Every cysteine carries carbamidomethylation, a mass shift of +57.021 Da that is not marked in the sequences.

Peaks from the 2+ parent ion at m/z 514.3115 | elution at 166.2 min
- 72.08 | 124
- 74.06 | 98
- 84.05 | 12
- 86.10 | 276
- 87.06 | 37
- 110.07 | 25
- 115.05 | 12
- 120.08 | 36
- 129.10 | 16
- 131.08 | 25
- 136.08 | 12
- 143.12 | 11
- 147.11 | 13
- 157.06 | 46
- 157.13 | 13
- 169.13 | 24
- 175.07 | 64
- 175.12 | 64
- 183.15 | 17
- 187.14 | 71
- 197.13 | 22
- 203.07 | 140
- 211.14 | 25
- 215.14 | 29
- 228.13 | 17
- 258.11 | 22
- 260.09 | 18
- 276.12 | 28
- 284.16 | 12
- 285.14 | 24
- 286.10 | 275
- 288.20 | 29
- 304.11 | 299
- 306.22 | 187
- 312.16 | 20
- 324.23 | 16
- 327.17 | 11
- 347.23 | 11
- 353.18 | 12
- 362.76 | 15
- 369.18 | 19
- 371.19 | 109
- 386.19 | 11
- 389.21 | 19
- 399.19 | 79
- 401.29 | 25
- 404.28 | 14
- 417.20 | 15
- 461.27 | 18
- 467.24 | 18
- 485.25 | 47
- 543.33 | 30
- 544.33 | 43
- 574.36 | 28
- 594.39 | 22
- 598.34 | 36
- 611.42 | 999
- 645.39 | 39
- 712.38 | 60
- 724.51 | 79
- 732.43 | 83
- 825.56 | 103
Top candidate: SDTLPLLLR
ID confidence: 99%
Other possibilities: none in contention
Precursor mass error: +1.1 ppm
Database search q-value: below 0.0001
Measured neutral mass: 1026.608 Da
Residues the ladder does not order: S1-D2, P5-L6
Ion assignments: 74.06 [immonium T] | 86.10 [immonium L/I] | 175.07 [a2] | 175.12 [y1] | 183.15 [internal-LP-28] | 187.14 [internal-TL-28] | 197.13 [internal-TL-18] | 203.07 [b2] | 211.14 [internal-LP] | 215.14 [internal-TL] | 276.12 [a3] | 286.10 [b3-18] | 288.20 [y2] | 304.11 [b3] | 306.22 [y5^2] | 324.23 [internal-LPL] | 362.76 [y6^2] | 389.21 [a4] | 399.19 [b4-18] | 401.29 [y3] | 404.28 [y7-18^2] | 417.20 [b4] | 594.39 [y5-17] | 611.42 [y5] | 724.51 [y6] | 825.56 [y7]

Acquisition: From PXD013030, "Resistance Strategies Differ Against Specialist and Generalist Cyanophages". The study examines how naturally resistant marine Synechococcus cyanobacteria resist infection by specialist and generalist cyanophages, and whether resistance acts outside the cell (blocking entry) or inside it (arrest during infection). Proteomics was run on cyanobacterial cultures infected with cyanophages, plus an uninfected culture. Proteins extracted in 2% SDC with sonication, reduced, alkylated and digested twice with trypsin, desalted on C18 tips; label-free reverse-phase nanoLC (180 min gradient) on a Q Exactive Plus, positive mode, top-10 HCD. Sample details: organism: Synechococcus; treatment: cyanophage infection. Protein digestion was performed with trypsin. Fragmented using HCD.